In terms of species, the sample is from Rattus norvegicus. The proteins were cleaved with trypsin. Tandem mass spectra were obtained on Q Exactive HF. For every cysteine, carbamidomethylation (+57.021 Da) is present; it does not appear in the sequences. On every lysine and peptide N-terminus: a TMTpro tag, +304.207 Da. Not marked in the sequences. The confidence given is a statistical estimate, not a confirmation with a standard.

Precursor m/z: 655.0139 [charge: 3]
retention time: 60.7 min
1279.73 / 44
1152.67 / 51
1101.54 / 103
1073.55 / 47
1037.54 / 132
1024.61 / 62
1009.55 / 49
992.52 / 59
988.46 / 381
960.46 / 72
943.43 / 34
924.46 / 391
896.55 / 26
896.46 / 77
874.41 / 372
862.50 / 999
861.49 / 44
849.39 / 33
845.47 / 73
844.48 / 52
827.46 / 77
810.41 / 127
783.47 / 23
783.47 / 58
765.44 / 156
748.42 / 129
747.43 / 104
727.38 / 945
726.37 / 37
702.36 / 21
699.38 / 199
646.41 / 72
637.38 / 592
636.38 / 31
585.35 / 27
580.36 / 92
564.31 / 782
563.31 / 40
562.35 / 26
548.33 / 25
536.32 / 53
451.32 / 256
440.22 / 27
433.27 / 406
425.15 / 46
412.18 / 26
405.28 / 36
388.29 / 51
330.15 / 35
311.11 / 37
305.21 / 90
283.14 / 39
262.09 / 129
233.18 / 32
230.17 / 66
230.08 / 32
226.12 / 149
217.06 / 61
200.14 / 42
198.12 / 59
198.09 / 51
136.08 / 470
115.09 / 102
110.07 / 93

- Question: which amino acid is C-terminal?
  K (lysine).

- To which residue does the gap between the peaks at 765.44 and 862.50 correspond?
  The match is proline (P): gap 97.06, residue mass 97.05.

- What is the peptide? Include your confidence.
  QMYM(ox)NLPQGEK - very strong

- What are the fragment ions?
  136.08 → immonium Y
198.12 → internal PQ-CO
226.12 → internal PQ
262.09 → internal M(ox)N
283.14 → internal PQG
305.21 → cleaved tag
311.11 → internal YM(ox)
405.28 → a_1
412.18 → internal PQGE
425.15 → internal YM(ox)N
433.27 → b_1
451.32 → y_1
536.32 → a_2
562.35 → y_2-H2O
564.31 → b_2
580.36 → y_2
637.38 → y_3
699.38 → a_3
727.38 → b_3
747.43 → y_4-H2O
748.42 → y_4-NH3
765.44 → y_4
810.41 → b_4-CH4SO
844.48 → y_5-H2O
845.47 → y_5-NH3
862.50 → y_5
874.41 → b_4
924.46 → b_5-CH4SO
960.46 → a_5
988.46 → b_5
1037.54 → b_6-CH4SO
1073.55 → a_6
1101.54 → b_6

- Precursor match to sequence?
  From the calculated m/z, 655.0139, an error of -0.1 ppm follows.

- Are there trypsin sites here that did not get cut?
  Count: 0.

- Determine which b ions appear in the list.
  b1, b2, b3, b4, b5 and b6.